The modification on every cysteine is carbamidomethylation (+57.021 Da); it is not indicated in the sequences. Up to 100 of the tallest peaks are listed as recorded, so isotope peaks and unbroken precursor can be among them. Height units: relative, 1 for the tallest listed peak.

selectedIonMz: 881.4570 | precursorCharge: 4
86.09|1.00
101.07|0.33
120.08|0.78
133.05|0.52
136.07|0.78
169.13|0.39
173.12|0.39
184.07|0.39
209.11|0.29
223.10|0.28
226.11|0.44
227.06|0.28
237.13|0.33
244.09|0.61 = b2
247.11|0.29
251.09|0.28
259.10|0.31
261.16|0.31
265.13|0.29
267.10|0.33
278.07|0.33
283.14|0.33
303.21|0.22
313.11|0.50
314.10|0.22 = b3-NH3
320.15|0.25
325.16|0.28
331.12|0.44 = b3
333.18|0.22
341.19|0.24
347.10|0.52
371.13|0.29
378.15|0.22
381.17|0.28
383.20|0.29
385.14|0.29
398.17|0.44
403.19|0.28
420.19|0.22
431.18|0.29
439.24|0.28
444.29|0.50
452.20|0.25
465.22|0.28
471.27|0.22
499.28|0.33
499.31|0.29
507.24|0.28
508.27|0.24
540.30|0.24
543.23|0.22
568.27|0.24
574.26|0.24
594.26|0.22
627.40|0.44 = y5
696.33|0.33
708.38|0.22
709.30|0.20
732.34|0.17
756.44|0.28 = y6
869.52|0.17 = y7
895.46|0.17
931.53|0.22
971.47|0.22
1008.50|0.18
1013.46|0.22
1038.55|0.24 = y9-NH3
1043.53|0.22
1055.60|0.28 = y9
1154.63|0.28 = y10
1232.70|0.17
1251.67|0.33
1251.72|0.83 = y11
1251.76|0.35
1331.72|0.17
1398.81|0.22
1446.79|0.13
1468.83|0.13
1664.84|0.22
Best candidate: DQSYFLYTLSHEQIAQSLFPVGELEKPQVR, 90%
Calculated mass: 3521.7831 Da; Species: Escherichia coli; Neutral mass: 3521.799 Da; Residues whose order the peaks leave open: D1-Q2, Y4-F19, G22-E23, K26-R30

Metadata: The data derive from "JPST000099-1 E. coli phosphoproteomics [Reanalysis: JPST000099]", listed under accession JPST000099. This one is from Escherichia coli. Sample conditions: extract: phosphopeptide enrichment. Proteins were proteolysed with trypsin. The measurements were made on TripleTOF 5600.